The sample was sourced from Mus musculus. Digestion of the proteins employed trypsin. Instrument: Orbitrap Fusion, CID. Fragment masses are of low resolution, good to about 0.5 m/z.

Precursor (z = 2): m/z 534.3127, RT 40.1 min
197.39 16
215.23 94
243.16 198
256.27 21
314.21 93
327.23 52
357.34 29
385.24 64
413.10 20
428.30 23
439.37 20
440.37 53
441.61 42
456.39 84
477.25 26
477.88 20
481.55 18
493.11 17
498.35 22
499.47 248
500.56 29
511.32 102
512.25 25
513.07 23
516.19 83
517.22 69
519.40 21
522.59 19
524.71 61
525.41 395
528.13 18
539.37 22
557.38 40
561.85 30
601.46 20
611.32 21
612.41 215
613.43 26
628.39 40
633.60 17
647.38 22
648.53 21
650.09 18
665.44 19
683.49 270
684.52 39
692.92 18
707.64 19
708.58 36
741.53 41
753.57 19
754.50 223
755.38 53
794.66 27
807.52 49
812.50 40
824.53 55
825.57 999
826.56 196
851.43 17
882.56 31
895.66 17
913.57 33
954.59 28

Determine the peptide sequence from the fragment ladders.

The precursor sits at m/z 534.3127 with charge 2+, so the neutral mass is 1066.611 Da.

Beginning at water plus a proton (19.018), read the y ions from the C-terminus:
y? 327.23: +308.21 = a stretch that the mass alone does not identify
y? 440.37: +113.14 = L/I
y? 511.32: +70.95 = A
y? 612.41: +101.09 = T
y? 683.49: +71.08 = A
y? 754.50: +71.01 = A
y? 825.57: +71.07 = A
y? 954.59: +129.02 = E
From the final y ion to the full peptide (MH+): 113.03 = L/I

b series, N-terminal end first, starting from the mass of a proton (1.007):
b2 243.16: +242.15 = possibly E + L/I, or K/Q + N
b3 314.21: +71.05 = A
b4 385.24: +71.03 = A
b5 456.39: +71.15 = A
b6 557.38: +100.99 = T
b7 628.39: +71.01 = A
b8 741.53: +113.14 = L/I
b9 812.50: +70.97 = A
b10 913.57: +101.07 = T
Subtracting water and the last b ion from MH+: 136.04 = a stretch that the mass alone does not identify

Reading, N- to C-terminus: LEAAATALAT(136.04 Da) (unresolved stretches are given as masses). I and L are not distinguished.

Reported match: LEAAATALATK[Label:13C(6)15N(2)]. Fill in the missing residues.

K[Label:13C(6)15N(2)] weighs 136.109, for the gap of 136.04.
The whole peptide comes to 1066.611 Da, against 1066.611 measured.

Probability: 99%
Assigned peaks: [(327.23, "y3 +ATK[Label:13C(6)15N(2)]"), (440.37, "y4 +L"), (511.32, "y5 +A"), (612.41, "y6 +T"), (683.49, "y7 +A"), (754.50, "y8 +A"), (825.57, "y9 +A"), (954.59, "y10 +E"), (243.16, "b2 +LE"), (314.21, "b3 +A"), (385.24, "b4 +A"), (456.39, "b5 +A"), (557.38, "b6 +T"), (628.39, "b7 +A"), (741.53, "b8 +L"), (812.50, "b9 +A"), (913.57, "b10 +T"), (807.52, "y9-H2O"), (539.37, "b6-H2O"), (215.23, "a2"), (357.34, "a4"), (428.30, "a5"), (525.41, "prec-H2O++"), (512.25, "y5 M+1"), (613.43, "y6 M+1"), (684.52, "y7 M+1"), (755.38, "y8 M+1"), (826.56, "y9 M+1")]